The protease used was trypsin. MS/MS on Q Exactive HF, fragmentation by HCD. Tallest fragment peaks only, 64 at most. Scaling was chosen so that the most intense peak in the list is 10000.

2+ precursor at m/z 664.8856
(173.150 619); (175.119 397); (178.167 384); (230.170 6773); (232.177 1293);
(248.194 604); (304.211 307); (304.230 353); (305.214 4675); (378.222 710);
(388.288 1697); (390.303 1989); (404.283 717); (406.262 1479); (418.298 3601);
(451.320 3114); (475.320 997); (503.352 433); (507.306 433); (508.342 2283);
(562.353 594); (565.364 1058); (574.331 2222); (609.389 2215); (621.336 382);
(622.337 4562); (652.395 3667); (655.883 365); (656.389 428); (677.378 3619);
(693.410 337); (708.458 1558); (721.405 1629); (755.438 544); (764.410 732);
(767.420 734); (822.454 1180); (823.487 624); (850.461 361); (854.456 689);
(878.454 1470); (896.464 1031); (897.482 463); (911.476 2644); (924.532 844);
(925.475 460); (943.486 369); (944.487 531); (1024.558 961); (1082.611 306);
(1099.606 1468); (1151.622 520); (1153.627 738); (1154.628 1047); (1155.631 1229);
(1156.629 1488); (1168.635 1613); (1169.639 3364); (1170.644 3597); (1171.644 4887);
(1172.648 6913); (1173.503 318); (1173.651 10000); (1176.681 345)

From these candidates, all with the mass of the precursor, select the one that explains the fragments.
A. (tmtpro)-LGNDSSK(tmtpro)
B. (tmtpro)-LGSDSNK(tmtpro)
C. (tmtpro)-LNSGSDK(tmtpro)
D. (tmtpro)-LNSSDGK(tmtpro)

Selected: B, (tmtpro)-LGSDSNK(tmtpro).

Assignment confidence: 99%
Peak annotations:
ion	m/z
whole tag	305.214
y3	652.395
b4	677.378
b1	418.298
y1	451.320
y6	911.476
a1	390.303
b6	878.454
y2	565.364
b2	475.320
y4	767.420
b5	764.410
y5	854.456
b3	562.353
precursor-H2O²⁺ isotope	656.389
precursor-H2O²⁺	655.883
a6	850.461
Probably mixed in: (tmtpro)-TTDVTGK(tmtpro), charge 2, m/z 665.40; its peaks: b2 507.306, y2 508.342, y3 609.389, b3 622.337, y4 708.458, b4 721.405, b5 822.454, y5 823.487, y6 924.532